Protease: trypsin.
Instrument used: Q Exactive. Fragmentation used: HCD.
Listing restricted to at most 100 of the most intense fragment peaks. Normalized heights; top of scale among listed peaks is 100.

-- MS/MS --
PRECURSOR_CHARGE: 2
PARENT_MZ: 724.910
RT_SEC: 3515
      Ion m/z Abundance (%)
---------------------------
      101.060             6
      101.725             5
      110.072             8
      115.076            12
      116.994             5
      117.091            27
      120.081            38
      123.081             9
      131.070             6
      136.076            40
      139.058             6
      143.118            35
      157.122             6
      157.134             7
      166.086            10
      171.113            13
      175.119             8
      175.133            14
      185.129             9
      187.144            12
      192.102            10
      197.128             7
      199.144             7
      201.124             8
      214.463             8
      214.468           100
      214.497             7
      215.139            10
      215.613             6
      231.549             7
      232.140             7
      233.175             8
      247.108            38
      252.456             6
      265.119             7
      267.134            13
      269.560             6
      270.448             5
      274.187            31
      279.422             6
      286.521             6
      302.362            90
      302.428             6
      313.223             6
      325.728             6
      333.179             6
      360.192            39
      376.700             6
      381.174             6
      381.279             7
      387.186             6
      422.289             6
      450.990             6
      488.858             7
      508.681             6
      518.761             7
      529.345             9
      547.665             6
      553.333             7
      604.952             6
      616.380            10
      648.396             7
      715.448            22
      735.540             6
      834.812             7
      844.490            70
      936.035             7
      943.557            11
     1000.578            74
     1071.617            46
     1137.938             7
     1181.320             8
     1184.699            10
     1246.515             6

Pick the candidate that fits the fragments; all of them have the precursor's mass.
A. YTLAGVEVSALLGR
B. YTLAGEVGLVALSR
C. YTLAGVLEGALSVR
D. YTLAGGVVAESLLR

Answer: A
The matched b and y ions number 11 for A, 7 for B, 8 for C and 6 for D.

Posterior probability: 0.99
Peak identities: y1 175.12, y2 232.14, y5 529.35, y6 616.38, y7 715.45, y8 844.49, y9 943.56, y10 1000.58, y11 1071.62, y12 1184.70, b2 265.12, b2-18 247.11, b3-18 360.19, int. EVSA 387.19, imm. Y 136.08